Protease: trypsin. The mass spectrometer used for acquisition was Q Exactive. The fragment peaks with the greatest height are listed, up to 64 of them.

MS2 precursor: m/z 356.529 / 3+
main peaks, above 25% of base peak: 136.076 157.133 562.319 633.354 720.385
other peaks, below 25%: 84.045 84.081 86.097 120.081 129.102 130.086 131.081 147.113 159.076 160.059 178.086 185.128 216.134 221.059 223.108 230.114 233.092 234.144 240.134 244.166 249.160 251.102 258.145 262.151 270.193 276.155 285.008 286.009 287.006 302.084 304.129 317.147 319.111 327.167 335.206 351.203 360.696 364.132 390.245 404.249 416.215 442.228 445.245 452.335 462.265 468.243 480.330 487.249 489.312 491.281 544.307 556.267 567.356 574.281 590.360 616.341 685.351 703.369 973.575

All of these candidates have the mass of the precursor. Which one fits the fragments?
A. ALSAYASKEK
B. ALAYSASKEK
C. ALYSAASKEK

ALYSAASKEK, option C.

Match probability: 99%
Ion assignments:
  720.385 y7
  633.354 y6
  562.319 y5
  136.076 Imm-Y
  157.133 a2
  491.281 y4
  86.097 Imm-L/I
  223.108 int(YS-CO)
  129.102 y1-H2O
  404.249 y3
  216.134 int(SK)
  544.307 y5-H2O
  276.155 y2
  233.092 int(YS-H2O)
  442.228 y8^2
  360.696 y7^2
  251.102 int(YS)
  84.081 Imm-K-NH3
  258.145 y2-H2O
  416.215 int(ASKE)
  185.128 b2
  147.113 y1
  317.147 int(SAAS)
  130.086 y1-NH3
  84.045 Imm-E-H2O
  230.114 int(SAA)
  159.076 int(SA)
  131.081 int(SA-CO)